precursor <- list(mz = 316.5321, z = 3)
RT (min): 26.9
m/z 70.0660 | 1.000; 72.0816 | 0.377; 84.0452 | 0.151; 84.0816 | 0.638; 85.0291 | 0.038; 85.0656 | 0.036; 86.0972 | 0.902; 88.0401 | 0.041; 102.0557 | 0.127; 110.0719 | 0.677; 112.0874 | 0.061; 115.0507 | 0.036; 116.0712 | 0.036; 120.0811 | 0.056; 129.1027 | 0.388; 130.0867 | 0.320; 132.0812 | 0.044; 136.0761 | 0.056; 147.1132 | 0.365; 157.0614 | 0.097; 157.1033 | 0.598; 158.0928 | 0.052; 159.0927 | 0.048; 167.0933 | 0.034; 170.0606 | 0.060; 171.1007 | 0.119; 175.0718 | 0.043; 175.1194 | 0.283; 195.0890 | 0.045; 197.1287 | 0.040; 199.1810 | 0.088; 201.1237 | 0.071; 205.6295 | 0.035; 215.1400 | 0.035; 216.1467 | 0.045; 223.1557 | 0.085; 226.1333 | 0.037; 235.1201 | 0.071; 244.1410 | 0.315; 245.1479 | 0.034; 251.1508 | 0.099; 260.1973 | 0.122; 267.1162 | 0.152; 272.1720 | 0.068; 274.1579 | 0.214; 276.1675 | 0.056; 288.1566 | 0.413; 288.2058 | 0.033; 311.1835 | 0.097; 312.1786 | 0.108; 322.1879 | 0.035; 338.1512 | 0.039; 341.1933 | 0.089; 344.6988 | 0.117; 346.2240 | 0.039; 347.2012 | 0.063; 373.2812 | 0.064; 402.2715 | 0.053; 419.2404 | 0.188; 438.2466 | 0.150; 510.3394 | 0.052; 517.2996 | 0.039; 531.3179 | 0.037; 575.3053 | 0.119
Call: RSPPHLIK (confidence 98%)
PTMs: none | Chemical formula: C43H74N14O10 | Share of listed intensity explained: 62% | Bond coverage: 6 of 7 | Neutral mass: 946.574 Da | Stretches of unproven order: R1-S2
Peak assignments:
70.0660: P immonium
86.0972: L/I immonium
110.0719: H immonium
84.0816: K-NH3 immonium
288.1566: b5++
129.1027: y1-H2O+
147.1132: y1+
130.0867: y1-NH3+
244.1410: b2+
438.2466: b4+
260.1973: y2+
171.1007: b3++
575.3053: b5+
344.6988: b6++
251.1508: HL internal
341.1933: b3+
223.1557: HL-CO internal
235.1201: PH internal
373.2812: y3+
112.0874: R-NH3 immonium
510.3394: y4+
216.1467: a2+
226.1333: b2-H2O+

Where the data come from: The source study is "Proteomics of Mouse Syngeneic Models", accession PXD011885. The biological source of the sample is Mus musculus. The sample: strain: RENCA; tumor type: renal cancer; extract: membrane-enriched fraction. enzyme=trypsin. MS/MS on Q Exactive, fragmentation by HCD.